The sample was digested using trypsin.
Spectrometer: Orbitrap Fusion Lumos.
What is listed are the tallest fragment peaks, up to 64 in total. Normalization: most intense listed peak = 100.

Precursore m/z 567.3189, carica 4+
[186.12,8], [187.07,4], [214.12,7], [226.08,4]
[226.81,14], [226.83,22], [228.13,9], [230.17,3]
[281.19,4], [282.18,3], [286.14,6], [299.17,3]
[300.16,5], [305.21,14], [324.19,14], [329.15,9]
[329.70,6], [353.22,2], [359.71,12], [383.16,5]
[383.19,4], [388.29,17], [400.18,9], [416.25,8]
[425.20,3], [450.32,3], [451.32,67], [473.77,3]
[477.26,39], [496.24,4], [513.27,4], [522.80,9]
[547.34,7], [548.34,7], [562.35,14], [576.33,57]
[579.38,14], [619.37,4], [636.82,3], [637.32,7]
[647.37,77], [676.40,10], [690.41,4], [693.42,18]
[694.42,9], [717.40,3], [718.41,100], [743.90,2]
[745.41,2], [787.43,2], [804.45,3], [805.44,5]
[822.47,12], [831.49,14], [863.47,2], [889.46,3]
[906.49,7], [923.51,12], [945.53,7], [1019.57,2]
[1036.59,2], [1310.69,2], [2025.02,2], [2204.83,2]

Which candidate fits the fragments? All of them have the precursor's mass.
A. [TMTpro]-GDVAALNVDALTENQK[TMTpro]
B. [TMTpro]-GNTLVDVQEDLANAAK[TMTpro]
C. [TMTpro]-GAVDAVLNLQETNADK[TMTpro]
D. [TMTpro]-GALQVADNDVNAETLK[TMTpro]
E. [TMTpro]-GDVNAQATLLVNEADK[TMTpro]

It's A: [TMTpro]-GDVAALNVDALTENQK[TMTpro].

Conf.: confident
Peak assignments: y1 451.32 | y2 579.38 | y3 693.42 | y4 822.47 | y5 923.51 | y6 1036.59 | b2 477.26 | b3 576.33 | b4 647.37 | b5 718.41 | b6 831.49 | b7 945.53 | y2-NH3 562.35 | y3-NH3 676.40 | y4-H2O 804.45 | y4-NH3 805.44 | y5-NH3 906.49 | y6-NH3 1019.57 | a3 548.34 | a4 619.37 | a5 690.41 | internal-NV-CO 186.12 | internal-DA 187.07 | internal-NV 214.12 | internal-LN 228.13 | internal-DVA 286.14 | internal-ALN 299.17 | internal-DAL 300.16 | internal-NVD 329.15 | internal-NVDA 400.18 | whole tag 305.21